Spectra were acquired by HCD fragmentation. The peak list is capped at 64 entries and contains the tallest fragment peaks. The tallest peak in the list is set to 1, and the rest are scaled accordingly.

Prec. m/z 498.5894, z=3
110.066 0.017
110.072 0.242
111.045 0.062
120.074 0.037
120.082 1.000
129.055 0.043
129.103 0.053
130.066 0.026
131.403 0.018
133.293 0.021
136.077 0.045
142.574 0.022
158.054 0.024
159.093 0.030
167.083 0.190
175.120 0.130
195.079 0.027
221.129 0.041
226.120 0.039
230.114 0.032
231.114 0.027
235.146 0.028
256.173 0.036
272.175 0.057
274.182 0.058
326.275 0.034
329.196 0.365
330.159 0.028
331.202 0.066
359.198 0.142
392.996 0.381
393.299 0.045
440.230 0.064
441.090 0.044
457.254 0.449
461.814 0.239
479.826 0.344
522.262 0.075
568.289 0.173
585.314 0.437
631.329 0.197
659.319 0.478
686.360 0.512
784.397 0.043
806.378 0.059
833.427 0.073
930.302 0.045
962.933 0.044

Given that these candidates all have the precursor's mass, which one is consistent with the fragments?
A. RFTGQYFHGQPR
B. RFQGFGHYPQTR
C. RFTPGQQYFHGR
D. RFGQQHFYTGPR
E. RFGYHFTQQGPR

E fits best. Counting the matched b and y ions gives 3 for A, 1 for B, 1 for C, 3 for D and 7 for E.

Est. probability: 99%
Ion assignments: immonium H (110.072), immonium F (120.082), immonium Y (136.077), y1 (175.120), internal TQ (230.114), y2 (272.175), y3 (329.196), y4-NH3 (440.230), y4 (457.254), y5-NH3 (568.289), y5 (585.314), y6 (686.360), y7 (833.427)